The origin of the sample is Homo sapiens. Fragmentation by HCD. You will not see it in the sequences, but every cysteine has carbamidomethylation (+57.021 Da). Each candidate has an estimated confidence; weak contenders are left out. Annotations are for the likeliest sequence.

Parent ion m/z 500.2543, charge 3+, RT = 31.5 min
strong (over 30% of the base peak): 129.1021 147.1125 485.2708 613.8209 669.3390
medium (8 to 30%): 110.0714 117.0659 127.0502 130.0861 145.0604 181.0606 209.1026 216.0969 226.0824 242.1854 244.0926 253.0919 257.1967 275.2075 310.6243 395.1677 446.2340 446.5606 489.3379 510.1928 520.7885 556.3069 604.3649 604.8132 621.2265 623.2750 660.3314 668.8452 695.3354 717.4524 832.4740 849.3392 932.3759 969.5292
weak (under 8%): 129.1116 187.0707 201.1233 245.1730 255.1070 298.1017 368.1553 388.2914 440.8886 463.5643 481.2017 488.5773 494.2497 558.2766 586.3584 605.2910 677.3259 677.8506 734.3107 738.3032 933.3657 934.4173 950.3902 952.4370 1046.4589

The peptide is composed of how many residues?
Peptide length = 14 residues.

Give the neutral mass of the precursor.
The m/z less the proton mass (1.00728), all multiplied by 3, is 1497.741 Da.

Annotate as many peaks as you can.
147.1125,y1
275.2075,y2
388.2914,y3
489.3379,y4
245.1730,y4(2+)
604.3649,y5
717.4524,y6
832.4740,y7
969.5292,y8
485.2708,y8(2+)
520.7885,y9(2+)
556.3069,y10(2+)
613.8209,y11(2+)
677.8506,y12(2+)
145.0604,b2
129.1021,y1-H2O
130.0861,y1-NH3
257.1967,y2-H2O
586.3584,y5-H2O
604.8132,y11-H2O(2+)
668.8452,y12-H2O(2+)
669.3390,y12-NH3(2+)
127.0502,b2-H2O
255.1070,b3-H2O
117.0659,a2
494.2497,prec-H2O(3+)
187.0707,internal DA
209.1026,internal AH
216.0969,internal SQ
242.1854,internal LK
244.0926,internal QD
253.0919,internal HD
395.1677,internal DAAH
481.2017,internal HDLD
110.0714,H immonium

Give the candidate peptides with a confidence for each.
GSQDAAHDLDTLKK
Reliability: confident, 99%
Next best: -